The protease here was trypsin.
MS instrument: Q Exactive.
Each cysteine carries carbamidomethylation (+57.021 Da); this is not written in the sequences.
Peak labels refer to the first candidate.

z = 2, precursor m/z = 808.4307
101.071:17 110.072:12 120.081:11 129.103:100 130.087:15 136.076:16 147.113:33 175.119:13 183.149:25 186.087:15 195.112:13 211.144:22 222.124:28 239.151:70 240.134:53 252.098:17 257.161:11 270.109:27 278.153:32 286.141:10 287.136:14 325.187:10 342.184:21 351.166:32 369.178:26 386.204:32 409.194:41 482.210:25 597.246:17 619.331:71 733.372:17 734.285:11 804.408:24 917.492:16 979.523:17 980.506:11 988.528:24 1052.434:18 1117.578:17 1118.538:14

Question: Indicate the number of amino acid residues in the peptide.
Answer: It contains 14 residues.

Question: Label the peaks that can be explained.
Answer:
147.113,y1 +K
278.153,y2 +M
409.194,y3 +M
619.331,y5 +PI
733.372,y6 +N
804.408,y7 +A
917.492,y8 +I
988.528,y9 +A
1117.578,y10 +E
257.161,b2 +QK
386.204,b3 +E
129.103,y1-H2O
130.087,y1-NH3
239.151,b2-H2O
240.134,b2-NH3
369.178,b3-NH3
979.523,b9-H2O
980.506,b9-NH3
101.071,a1
183.149,internal PI-CO
186.087,internal AN
211.144,internal PI
325.187,internal NPI
342.184,internal PIM

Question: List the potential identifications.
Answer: QKELEAIANPIMMK (confidence 99%)

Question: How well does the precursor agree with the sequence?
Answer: The m/z should be 808.4309 in theory, so the error is -0.3 ppm.

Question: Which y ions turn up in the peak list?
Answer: y1, y2, y3, y5, y6, y7, y8, y9 and y10.

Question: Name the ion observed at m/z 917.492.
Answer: The peak at m/z 917.492 belongs to y8, i.e. the last 8 residues (IANPIMMK), charge 1+.

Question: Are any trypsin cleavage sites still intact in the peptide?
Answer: 1 missed, following K2.